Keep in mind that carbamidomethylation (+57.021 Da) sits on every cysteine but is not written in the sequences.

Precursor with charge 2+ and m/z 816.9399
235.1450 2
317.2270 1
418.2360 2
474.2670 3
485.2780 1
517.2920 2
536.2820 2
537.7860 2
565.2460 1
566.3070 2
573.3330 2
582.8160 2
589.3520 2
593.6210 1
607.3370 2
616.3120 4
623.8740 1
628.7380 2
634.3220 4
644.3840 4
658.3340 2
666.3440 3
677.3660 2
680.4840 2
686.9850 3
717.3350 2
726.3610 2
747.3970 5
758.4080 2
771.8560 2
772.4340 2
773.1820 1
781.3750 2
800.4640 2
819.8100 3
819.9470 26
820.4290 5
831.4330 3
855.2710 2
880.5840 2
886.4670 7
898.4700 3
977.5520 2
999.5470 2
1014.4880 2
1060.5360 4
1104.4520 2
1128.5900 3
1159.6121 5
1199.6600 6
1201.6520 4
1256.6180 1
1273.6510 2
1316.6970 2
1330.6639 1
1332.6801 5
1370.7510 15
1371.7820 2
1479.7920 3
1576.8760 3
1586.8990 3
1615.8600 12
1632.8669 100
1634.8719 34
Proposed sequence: unassigned
Precursor neutral mass: 1631.865 Da

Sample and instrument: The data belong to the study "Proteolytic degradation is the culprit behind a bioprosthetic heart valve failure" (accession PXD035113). Source species: Homo sapiens. Protease for the digest: trypsin. Mass spectrometer used: maXis.